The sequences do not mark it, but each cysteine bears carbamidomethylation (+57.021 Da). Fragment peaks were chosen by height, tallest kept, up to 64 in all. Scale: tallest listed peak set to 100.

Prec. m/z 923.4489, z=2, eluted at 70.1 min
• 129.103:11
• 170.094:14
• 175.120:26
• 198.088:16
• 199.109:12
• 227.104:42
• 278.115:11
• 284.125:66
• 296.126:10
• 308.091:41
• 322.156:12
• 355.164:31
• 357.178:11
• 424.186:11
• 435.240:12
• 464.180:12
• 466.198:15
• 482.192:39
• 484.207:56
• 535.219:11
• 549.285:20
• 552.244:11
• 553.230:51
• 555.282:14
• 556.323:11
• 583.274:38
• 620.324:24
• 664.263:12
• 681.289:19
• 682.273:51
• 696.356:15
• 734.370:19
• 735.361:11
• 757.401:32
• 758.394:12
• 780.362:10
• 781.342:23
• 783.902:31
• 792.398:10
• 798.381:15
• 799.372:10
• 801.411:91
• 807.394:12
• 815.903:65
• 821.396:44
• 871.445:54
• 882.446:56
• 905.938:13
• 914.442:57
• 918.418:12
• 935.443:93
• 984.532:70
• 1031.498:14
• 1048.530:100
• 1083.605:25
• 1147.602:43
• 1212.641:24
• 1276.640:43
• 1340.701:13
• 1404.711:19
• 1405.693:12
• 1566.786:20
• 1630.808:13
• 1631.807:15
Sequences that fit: {"QSPEGAEVLNSNANLM(ox)R": "99%"}
Modifications: oxidation on M16
Molecular formula: C74H124N24O29S
Monoisotopic mass: 1844.8687 Da
Mass error: +7.9 ppm
Share of listed intensity explained: 78%
Neutral mass: 1844.883 Da
Residues whose order the peaks leave open: Q1-S2, P3-E4, G5-A6
Fragment ions:
* 175.120 = y_1
* 198.088 = b_2-H2O
* 199.109 = internal PE-CO
* 227.104 = internal PE
* 284.125 = internal PEG
* 296.126 = b_3-NH3
* 322.156 = y_2
* 355.164 = internal PEGA
* 357.178 = internal GAEV
* 424.186 = b_4-H2O
* 435.240 = y_3
* 482.192 = b_5-NH3
* 484.207 = internal PEGAE
* 549.285 = y_4
* 552.244 = b_6-H2O
* 553.230 = b_6-NH3
* 556.323 = y_5-CH4SO
* 583.274 = internal PEGAEV
* 620.324 = y_5
* 681.289 = b_7-H2O
* 682.273 = b_7-NH3
* 734.370 = y_6
* 757.401 = y_7-CH4SO
* 780.362 = b_8-H2O
* 781.342 = b_8-NH3
* 783.902 = y_15-CH4SO^2+
* 798.381 = b_8
* 807.394 = y_15-NH3^2+
* 815.903 = y_15^2+
* 821.396 = y_7
* 871.445 = y_8-CH4SO
* 914.442 = p-H2O^2+
* 918.418 = y_8-NH3
* 935.443 = y_8
* 984.532 = y_9-CH4SO
* 1031.498 = y_9-NH3
* 1048.530 = y_9
* 1083.605 = y_10-CH4SO
* 1147.602 = y_10
* 1212.641 = y_11-CH4SO
* 1276.640 = y_11
* 1340.701 = y_13-CH4SO
* 1404.711 = y_13
* 1630.808 = y_15
* 1631.807 = y_15 13C

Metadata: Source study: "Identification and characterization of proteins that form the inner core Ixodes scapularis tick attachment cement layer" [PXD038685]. Species in the dataset: Ixodes scapularis and Oryctolagus cuniculus. The sample: extract: urea protein extract, trypsin digest. The digestion used trypsin. Spectra from Q Exactive HF.